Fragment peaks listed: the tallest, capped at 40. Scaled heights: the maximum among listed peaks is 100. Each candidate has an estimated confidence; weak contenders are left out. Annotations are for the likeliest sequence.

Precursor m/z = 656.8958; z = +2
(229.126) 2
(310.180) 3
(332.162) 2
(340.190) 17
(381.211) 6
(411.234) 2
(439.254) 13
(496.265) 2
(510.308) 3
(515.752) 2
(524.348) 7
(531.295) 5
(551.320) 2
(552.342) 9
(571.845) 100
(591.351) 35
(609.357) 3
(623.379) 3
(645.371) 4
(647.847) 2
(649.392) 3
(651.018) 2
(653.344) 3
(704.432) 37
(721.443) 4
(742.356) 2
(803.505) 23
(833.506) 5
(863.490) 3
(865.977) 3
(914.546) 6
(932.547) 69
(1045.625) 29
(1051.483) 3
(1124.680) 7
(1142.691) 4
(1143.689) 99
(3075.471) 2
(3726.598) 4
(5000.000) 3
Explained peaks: 310.180 is y2+, 340.190 is internal PIE, 381.211 is y3+, 439.254 is internal PIEV, 552.342 is internal PIEVL, 571.845 is y10++, 591.351 is y5+, 609.357 is b6+, 649.392 is internal PIEVLP, 704.432 is y6+, 803.505 is y7+, 914.546 is y8-H2O+, 932.547 is y8+, 1045.625 is y9+, 1124.680 is y10-H2O+, 1142.691 is y10+
Best match: GIPIEVLPIAYK (secure, 99%)
Chemical formula: C64H105N13O16
Precursor mass error: -2.4 ppm
Matched intensity: 68%
Cleavages seen: 8 of 11
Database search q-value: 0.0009
Observed mass: 1311.777 Da

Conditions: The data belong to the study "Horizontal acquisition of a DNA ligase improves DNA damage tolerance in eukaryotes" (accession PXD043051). The analysed material came from Adineta vaga. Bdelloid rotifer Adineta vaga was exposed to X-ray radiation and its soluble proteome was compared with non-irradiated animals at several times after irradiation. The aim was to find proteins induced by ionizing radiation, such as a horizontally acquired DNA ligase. Experimental condition: material: whole animal soluble protein extract. Protease used: trypsin. Spectra were acquired on timsTOF Pro.